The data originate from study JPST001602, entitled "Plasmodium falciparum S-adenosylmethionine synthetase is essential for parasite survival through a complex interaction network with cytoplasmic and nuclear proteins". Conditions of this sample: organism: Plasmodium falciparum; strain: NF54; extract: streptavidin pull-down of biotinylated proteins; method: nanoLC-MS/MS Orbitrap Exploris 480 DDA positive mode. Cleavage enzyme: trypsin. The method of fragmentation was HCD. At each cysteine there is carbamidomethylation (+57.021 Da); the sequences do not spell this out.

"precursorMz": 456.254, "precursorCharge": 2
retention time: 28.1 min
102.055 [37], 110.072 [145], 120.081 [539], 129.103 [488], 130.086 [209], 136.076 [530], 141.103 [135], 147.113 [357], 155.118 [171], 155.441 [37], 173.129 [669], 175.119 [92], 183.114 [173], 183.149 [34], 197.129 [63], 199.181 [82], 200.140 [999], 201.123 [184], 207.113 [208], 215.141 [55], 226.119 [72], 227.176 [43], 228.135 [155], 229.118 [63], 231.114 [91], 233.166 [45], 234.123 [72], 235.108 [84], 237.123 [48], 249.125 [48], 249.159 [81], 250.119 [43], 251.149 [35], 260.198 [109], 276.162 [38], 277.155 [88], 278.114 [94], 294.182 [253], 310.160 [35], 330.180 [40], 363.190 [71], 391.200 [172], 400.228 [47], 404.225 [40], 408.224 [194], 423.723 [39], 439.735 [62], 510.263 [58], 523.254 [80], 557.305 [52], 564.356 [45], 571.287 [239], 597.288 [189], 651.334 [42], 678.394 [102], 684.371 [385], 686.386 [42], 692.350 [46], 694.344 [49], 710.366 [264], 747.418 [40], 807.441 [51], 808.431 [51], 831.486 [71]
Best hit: NILYNFK
Confidence: 90%
Lower-ranked matches: NLLYNFK, probability 5%
I/L variants: identical fragment masses.
Modifications: none
Formula: C44H66N10O11
Monoisotopic mass: 910.4913 Da
Matched intensity: 53%
Measured neutral mass: 910.493 Da
Peak annotations for the first candidate: 120.081: immonium F | 129.103: y1-H2O | 130.086: y1-NH3 | 136.076: immonium Y | 147.113: y1 | 199.181: internal IL-CO | 200.140: a2 | 227.176: internal IL | 228.135: b2 | 250.119: internal YN-CO | 277.155: y2-NH3 | 278.114: internal YN | 294.182: y2 | 391.200: y3-NH3 | 408.224: y3 | 571.287: y4 | 684.371: y5